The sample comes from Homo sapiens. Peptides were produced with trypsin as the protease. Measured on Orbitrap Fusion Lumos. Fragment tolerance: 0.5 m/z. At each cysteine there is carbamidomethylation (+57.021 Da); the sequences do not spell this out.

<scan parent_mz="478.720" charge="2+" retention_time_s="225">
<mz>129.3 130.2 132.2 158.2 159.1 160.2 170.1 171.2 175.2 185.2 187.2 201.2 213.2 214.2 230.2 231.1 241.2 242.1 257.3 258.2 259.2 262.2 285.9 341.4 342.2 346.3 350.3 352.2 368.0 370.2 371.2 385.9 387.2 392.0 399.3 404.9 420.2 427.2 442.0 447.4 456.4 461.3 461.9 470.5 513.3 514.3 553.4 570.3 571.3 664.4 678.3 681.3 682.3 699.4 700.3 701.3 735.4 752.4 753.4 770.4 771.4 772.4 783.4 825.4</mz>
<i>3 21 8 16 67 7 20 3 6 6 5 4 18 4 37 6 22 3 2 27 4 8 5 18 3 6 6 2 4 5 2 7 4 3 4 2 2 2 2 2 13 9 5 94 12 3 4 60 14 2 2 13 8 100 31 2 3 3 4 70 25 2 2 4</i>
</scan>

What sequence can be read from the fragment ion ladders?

The precursor at m/z 478.720 with charge 2+ has a neutral mass of 955.425 Da.

Reading the y ions from the C-terminus, with water plus a proton (19.018) as the start:
y1 175.2: +156.2 = R
y2 262.2: +87.0 = S
y3 399.3: +137.1 = H
y4 456.4: +57.1 = G
y5 513.3: +56.9 = G
y6 570.3: +57.0 = G
y7 699.4: +129.1 = E
y8 770.4: +71.0 = A
Going from the last y ion to the whole peptide (MH+): 186.0 = W

The b series goes from the N-terminus, and its starting value is a proton (1.007):
b2 258.2: +257.2 = a gap consistent with A + W, or C(+57.02) + P, or E + K/Q, or R + T
b3 387.2: +129.0 = E

The matched peptide reads WAEGGGHSR and has a calculated mass of 955.426 Da.

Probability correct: 99%
Fragment assignments:
699.4,y7
770.4,y8
570.3,y6
230.2,a2
700.3,y7 13C
258.2,b2
771.4,y8 13C
241.2,b2-NH3
341.4,y7-H2O²⁺
158.2,y1-NH3
571.3,y6 13C
456.4,y4
681.3,y7-H2O
513.3,y5
262.2,y2
175.2,y1
350.3,y7²⁺
387.2,b3
553.4,y6-NH3
753.4,y8-NH3
399.3,y3
514.3,y5 13C
752.4,y8-H2O
257.3,y5²⁺